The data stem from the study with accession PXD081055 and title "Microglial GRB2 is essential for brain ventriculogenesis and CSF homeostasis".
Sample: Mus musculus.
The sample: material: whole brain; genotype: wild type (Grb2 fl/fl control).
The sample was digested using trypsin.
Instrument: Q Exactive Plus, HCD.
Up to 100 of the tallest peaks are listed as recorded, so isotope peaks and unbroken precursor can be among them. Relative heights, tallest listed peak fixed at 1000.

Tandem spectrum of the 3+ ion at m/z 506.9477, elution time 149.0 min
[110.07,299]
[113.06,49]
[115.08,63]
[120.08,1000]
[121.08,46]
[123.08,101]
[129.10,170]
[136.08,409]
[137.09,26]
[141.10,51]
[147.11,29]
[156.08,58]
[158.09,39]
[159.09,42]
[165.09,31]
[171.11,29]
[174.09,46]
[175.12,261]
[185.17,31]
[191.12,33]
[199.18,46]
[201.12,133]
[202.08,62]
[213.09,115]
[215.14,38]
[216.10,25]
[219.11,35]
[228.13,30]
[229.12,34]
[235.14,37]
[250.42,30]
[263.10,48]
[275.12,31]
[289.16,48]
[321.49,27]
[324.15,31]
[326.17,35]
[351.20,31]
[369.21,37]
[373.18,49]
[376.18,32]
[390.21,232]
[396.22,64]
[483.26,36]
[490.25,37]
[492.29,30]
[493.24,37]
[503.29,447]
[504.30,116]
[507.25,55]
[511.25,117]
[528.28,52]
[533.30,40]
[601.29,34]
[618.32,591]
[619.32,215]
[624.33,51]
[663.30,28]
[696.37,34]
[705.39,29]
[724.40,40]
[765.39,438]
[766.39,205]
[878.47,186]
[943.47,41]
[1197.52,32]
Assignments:
Imm-F: 120.08
Imm-F iso1: 121.08
y1-NH3: 158.09
internal GL: 171.11
a2: 174.09
y1: 175.12
internal DI-CO: 201.12
b2: 202.08
internal IT: 215.14
internal TN: 216.10
internal GGL: 228.13
internal DI: 229.12
internal FD: 263.10
y2: 289.16
y3-NH3: 373.18
internal LFD: 376.18
y3: 390.21
y4: 503.29
y4 iso1: 504.30
b6-NH3: 511.25
b6: 528.28
y5-NH3: 601.29
y5: 618.32
y5 iso1: 619.32
b7-NH3: 624.33
y6: 765.39
y6 iso1: 766.39
y7: 878.47
Interpretation: NSVGGLLLFDITNR (confidence 0.99)
Modified residues: none
Chemical formula: C67H111N19O21
Precursor mass error: +0.7 ppm
Protein: Ras-related protein Rab-39B (Rab39b, Q8BHC1)
Location: 81-94
Measured neutral mass: 1517.821 Da
Order not shown by the fragments: N1-S2, V3-L6